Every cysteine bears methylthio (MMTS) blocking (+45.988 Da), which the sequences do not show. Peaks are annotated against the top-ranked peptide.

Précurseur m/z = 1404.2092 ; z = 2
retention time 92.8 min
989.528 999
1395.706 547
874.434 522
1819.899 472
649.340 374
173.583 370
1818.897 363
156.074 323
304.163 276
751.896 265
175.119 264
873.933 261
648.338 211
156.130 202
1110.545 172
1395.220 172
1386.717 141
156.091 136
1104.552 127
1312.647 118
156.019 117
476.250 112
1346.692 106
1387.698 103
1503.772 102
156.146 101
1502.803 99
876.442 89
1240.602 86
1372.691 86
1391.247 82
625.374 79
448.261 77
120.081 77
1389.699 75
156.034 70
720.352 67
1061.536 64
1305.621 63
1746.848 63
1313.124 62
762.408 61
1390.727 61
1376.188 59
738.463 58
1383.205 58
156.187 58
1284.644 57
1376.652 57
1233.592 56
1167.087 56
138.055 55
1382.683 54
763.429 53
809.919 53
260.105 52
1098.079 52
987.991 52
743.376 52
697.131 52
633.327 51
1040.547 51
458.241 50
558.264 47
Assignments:
175.119: y1 +R
304.163: y2 +E
633.327: y5 +SLE
720.352: y6 +S
876.442: y8 +GV
989.528: y9 +L
1104.552: y10 +D
1233.592: y11 +E
1346.692: y12 +L
1502.803: y13 +R
751.896: y13++
1746.848: y15 +ED
873.933: y15++
987.991: y17++ +LD
1061.536: y18++ +F
476.250: b5
1305.621: b12
1818.897: b16
743.376: y13-NH3++
458.241: b5-H2O
1395.220: precursor-H2O++
1395.706: precursor-NH3++
120.081: immonium F
874.434: y15++ M+1
1819.899: b16 M+1
ID: IAGSFLPFLDEDRLEDLGVSSLEER - 0.99
PTMs: none
Calculated monoisotopic mass: 2806.4025 Da
Precursor mass error: +0.5 ppm
Explained intensity: 56%
Protein: Deoxynucleoside triphosphate triphosphohydrolase SAMHD1 (Samhd1, Q60710)
Precursor neutral mass: 2806.404 Da

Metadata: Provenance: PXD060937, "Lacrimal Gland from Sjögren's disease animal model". This one is from Mus musculus. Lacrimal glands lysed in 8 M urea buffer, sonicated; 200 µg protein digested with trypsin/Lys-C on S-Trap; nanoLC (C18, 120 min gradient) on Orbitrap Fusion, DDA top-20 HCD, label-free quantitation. Conditions of this sample: material: lacrimal gland; strain: NOR/LtJ (NOD-derived); health: Sjögren's disease model (dry eye); time: 38 weeks of age; extract: urea lysate, S-Trap tryptic digest. Digestion of the proteins employed trypsin. Precursors were fragmented using HCD; instrument: Orbitrap Fusion ETD.